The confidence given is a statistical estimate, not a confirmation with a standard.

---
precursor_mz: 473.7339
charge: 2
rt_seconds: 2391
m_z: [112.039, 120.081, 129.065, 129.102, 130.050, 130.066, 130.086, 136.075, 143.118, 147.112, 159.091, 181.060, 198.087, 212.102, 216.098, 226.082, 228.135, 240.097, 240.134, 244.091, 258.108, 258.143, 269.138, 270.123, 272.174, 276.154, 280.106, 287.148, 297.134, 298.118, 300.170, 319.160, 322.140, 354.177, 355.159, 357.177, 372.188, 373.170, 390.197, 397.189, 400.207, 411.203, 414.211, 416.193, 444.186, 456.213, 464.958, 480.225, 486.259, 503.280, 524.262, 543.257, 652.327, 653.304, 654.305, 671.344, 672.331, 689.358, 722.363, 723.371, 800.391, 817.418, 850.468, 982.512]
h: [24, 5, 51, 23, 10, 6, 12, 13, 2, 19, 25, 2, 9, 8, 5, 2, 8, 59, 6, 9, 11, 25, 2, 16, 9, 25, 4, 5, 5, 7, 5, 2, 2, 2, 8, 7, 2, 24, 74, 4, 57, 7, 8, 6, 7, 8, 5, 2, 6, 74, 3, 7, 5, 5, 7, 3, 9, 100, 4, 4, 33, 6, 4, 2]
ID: (+42.01)-SQWLNEK (firm)
Elemental formula: C42H63N11O14
Precursor neutral mass: 945.453 Da
Stretches of unproven order: none
Annotation:
147.11,y(1) +K
276.15,y(2) +E
390.20,y(3) +N
503.28,y(4) +L
689.36,y(5) +W
817.42,y(6) +Q
130.05,b(1) +(+42.01)-S
258.11,b(2) +Q
444.19,b(3) +W
129.10,y(1)-H2O
130.09,y(1)-NH3
258.14,y(2)-H2O
372.19,y(3)-H2O
373.17,y(3)-NH3
486.26,y(4)-NH3
671.34,y(5)-H2O
672.33,y(5)-NH3
800.39,y(6)-NH3
400.21,y(6)-H2O++
240.10,b(2)-H2O
653.30,b(5)-H2O
416.19,a(3)
216.10,internal NE-CO
226.08,internal NE-H2O
228.14,internal LN
244.09,internal NE
272.17,internal WL-CO
300.17,internal WL
357.18,internal LNE
414.21,internal WLN
543.26,internal WLNE
159.09,W immonium

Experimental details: Biological source: Homo sapiens. For digestion, trypsin was used. Fragmentation type: HCD.